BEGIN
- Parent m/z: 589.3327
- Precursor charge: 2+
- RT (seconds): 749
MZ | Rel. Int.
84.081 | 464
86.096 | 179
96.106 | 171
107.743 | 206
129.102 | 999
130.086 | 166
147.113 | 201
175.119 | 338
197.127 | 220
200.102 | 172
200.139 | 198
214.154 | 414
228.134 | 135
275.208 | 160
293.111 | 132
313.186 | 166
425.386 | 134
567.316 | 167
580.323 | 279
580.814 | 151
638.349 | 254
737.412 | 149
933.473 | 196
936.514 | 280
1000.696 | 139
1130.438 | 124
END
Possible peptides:
#1 QIAQVAYEKK, near certain
Elemental formula: C53H88N14O16
Error: +0.5 ppm
Matched intensity: 75%
Bond coverage: 7 of 9
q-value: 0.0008
Protein: NAD(P)-binding domain-containing protein (ASPBRDRAFT_46826, A0A1L9UAC9)
Matched peaks: {"y1-H2O+": 129.102, "imm. K-NH3": 84.081, "a2+": 214.154, "y8+": 936.514, "precursor-H2O++": 580.323, "y5+": 638.349, "y1+": 147.113, "QV-CO internal": 200.139, "imm. L/I": 86.096, "AQ internal": 200.102, "y4+": 567.316, "y1-NH3+": 130.086, "b3+": 313.186, "y2+": 275.208, "precursor-NH3++": 580.814, "y6+": 737.412, "QV internal": 228.134, "YE internal": 293.111}

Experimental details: Organism: Aspergillus brasiliensis CBS 101740. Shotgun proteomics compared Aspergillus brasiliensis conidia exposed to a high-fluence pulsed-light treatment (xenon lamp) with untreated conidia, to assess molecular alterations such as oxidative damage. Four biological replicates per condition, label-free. Recorded for this sample: strain: CBS 101740; material: conidia; treatment: untreated control; dose: 0 J/cm2. Digestion was done with trypsin. Acquisition instrument: Q Exactive HF.